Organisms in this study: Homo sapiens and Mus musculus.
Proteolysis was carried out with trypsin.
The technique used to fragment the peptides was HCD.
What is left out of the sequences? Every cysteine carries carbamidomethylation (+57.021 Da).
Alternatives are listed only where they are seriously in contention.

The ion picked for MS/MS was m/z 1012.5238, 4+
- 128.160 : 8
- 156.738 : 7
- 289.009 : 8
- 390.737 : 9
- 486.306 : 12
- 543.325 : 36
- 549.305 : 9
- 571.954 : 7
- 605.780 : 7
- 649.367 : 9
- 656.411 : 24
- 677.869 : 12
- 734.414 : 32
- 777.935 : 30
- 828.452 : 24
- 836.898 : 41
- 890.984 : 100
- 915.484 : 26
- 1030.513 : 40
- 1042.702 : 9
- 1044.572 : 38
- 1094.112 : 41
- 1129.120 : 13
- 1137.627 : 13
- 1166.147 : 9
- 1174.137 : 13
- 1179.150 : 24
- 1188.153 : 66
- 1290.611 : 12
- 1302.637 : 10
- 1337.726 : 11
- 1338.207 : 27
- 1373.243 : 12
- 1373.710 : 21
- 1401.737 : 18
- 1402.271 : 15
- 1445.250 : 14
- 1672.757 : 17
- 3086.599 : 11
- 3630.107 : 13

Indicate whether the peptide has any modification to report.
No modifications to list.

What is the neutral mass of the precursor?
A neutral mass of 4046.066 Da follows from (m/z − 1.00728) × 4.

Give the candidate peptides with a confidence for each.
RRETEALLQSIGISPEPPLVSTPSDAGSQDSGDLGPLTR, probability 0.99

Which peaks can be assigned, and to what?
486.31 is y(4) | 543.33 is y(5) | 549.31 is b(9) 2+ | 649.37 is b(11) 2+ | 656.41 is y(6) | 677.87 is b(12) 2+ | 734.41 is b(13) 2+ | 777.94 is b(14) 2+ | 828.45 is y(8) | 836.90 is y(17) 2+ | 890.98 is b(16) 2+ | 915.48 is y(9) | 1030.51 is y(10) | 1044.57 is b(19) 2+ | 1094.11 is b(20) 2+ | 1129.12 is b(21)-NH3 2+ | 1137.63 is b(21) 2+ | 1179.15 is b(22)-H2O 2+ | 1188.15 is b(22) 2+ | 1290.61 is y(26) 2+ | 1302.64 is y(13) | 1337.73 is b(25) 2+ | 1373.24 is b(26) 2+ | 1401.74 is b(27) 2+ | 1445.25 is b(28) 2+ | 1672.76 is y(17)

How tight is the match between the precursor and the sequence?
The calculated m/z comes out at 1012.5212, for an error of +2.6 ppm.